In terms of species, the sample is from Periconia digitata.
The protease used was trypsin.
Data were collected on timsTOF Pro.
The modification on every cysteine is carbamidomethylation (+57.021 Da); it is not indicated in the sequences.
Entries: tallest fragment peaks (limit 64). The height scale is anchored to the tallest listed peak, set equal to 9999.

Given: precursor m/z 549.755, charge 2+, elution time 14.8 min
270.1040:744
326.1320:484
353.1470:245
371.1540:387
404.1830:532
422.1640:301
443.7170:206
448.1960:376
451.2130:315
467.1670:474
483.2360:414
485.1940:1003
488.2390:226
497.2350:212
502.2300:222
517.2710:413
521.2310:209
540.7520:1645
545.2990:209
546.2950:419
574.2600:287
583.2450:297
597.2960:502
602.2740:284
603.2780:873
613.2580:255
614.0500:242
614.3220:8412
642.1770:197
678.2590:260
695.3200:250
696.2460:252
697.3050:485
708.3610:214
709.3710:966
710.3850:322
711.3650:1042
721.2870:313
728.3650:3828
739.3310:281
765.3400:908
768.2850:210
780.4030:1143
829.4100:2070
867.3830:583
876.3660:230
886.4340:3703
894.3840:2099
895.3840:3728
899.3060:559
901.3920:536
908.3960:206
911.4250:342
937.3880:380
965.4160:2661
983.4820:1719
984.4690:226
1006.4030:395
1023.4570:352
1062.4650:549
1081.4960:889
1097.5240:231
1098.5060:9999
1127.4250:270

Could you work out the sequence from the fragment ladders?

The precursor ion at m/z 549.755 carries charge 2+, so its neutral mass is 1097.495 Da.

y ladder, starting at 19.018 for water plus a proton, read from the C-terminus:
y(n) 404.1830: +385.1652 = a gap, left open
y(n) 517.2710: +113.0880 = L/I
y(n) 614.3220: +97.0510 = P
y(n) 728.3650: +114.0430 = N
y(n) 829.4100: +101.0450 = T
y(n) 886.4340: +57.0240 = G
y(n) 983.4820: +97.0480 = P
The last y ion falls 115.02 short of MH+, which corresponds to D

b series read N-terminus first; origin at a proton (1.007):
b(n) 270.1040: +269.0967 = a gap, left open
b(n) 371.1540: +101.0500 = T
b(n) 485.1940: +114.0400 = N
b(n) 695.3200: +210.1260 = a gap that could be L/I + P
What remains between the final b ion and the whole peptide (MH+, less water)? 385.17 = a gap, left open

What the steps support is DPGTNPL<385.1652>; they leave the rest open. Any L could be I.

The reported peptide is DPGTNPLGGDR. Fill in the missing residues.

GGDR accounts for the 385.1652 gap (calc. 385.171).
The peptide's calculated mass is 1097.510 Da.

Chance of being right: 0.99
Assigned peaks: y4 (404.1830), y5 +L (517.2710), y6 +P (614.3220), y7 +N (728.3650), y8 +T (829.4100), y9 +G (886.4340), y9++ (443.7170), y10 +P (983.4820), b3 +DPG (270.1040), b4 +T (371.1540), b5 +N (485.1940), b7 +PL (695.3200), y6-NH3 (597.2960), y10-H2O++ (483.2360), b4-H2O (353.1470), precursor-H2O++ (540.7520), precursor (1098.5060)